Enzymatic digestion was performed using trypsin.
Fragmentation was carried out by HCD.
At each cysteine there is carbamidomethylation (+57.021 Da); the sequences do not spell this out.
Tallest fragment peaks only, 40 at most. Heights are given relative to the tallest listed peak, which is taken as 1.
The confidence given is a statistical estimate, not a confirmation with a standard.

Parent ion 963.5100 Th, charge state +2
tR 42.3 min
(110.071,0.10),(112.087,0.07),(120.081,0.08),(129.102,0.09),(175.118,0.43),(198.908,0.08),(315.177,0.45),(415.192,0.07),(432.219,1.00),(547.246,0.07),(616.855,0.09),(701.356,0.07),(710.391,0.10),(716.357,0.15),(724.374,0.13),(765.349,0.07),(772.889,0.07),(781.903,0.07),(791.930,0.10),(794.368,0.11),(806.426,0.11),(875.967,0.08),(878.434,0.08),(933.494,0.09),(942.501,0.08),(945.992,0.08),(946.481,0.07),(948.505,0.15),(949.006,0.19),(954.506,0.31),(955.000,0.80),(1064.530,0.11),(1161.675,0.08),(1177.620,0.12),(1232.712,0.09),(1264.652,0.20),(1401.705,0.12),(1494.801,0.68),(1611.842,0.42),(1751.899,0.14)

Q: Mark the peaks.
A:
- 175.118: y1
- 432.219: y3
- 547.246: y4
- 765.349: y6
- 878.434: y7
- 1064.530: y9
- 1177.620: y10
- 1264.652: y11
- 1401.705: y12
- 701.356: y12^2
- 1611.842: y14
- 806.426: y14^2
- 315.177: b3
- 1161.675: b11
- 1232.712: b12
- 616.855: b12^2
- 1494.801: b14
- 1751.899: b16
- 415.192: y3-NH3
- 875.967: y15-NH3^2
- 954.506: parent-H2O^2
- 955.000: parent-NH3^2
- 110.071: imm. H
- 112.087: imm. R-NH3
- 120.081: imm. F

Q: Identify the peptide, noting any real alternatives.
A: SARPLHSLSVLAFDQER
Confidence: 99%

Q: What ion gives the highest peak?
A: Ion y3 is the peak at m/z 432.219: the last 3 residues (QER), charge 1+.

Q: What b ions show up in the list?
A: b3, b11, b12, b14 and b16.

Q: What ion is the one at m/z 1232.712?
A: m/z 1232.712 is b12: the first 12 residues (SARPLHSLSVLA), charge 1+.

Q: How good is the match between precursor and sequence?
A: With a calculated m/z of 963.5132, the error comes to -3.4 ppm.